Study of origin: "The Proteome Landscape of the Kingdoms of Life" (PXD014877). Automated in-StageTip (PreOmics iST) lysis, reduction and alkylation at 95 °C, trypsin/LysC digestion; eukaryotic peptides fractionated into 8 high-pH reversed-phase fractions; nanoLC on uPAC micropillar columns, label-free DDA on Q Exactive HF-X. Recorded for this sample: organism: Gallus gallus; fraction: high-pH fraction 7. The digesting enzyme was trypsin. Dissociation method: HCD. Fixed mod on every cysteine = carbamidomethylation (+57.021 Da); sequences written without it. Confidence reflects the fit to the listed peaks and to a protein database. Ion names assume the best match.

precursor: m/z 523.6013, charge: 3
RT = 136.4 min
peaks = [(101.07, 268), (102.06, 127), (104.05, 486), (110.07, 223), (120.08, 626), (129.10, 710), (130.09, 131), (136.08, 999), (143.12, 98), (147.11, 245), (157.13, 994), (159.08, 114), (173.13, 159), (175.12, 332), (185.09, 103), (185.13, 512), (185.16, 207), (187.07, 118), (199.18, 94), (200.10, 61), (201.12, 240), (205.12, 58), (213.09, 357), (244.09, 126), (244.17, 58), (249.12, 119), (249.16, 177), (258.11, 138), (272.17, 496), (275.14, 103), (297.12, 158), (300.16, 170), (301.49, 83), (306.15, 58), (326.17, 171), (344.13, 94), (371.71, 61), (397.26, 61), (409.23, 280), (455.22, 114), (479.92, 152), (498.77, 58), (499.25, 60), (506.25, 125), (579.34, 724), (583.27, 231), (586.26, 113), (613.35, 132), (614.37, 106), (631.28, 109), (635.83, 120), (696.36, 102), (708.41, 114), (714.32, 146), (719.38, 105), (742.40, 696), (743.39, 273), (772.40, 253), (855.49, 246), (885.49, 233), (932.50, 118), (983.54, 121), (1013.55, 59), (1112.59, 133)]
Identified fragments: 175.12 -> y(1); 272.17 -> y(2); 409.23 -> y(3); 205.12 -> y(3)²⁺; 579.34 -> y(5); 742.40 -> y(6); 371.71 -> y(6)²⁺; 855.49 -> y(7); 983.54 -> y(8); 1112.59 -> y(9); 719.38 -> y(12)²⁺; 479.92 -> y(12)³⁺; 344.13 -> b(3); 586.26 -> b(5); 714.32 -> b(6); 326.17 -> internal PDI; 455.22 -> internal PDIE; 583.27 -> internal PDIEQ; 101.07 -> Imm-Q; 102.06 -> Imm-E; 104.05 -> Imm-M; 110.07 -> Imm-H; 136.08 -> Imm-Y
Interpretation: MPDIEQLYGLHPR [0.90] / MPDLEQLYGLHPR [0.05]
Elemental formula: C70H109N19O20S; Monoisotopic mass: 1567.7817 Da; Intensity explained: 45%; Backbone bonds with an ion: 10 of 12; Neutral mass: 1567.782 Da; Stretches of unproven order: P2-D3, G9-L10
Probable second peptide in the scan: ALLADAQLM[Oxidation]LDHLK (3+, m/z 523.29): 147.11 -> y(1); 185.13 -> b(2); 397.26 -> y(3); 772.40 -> y(6); 885.49 -> y(7); 1013.55 -> y(8)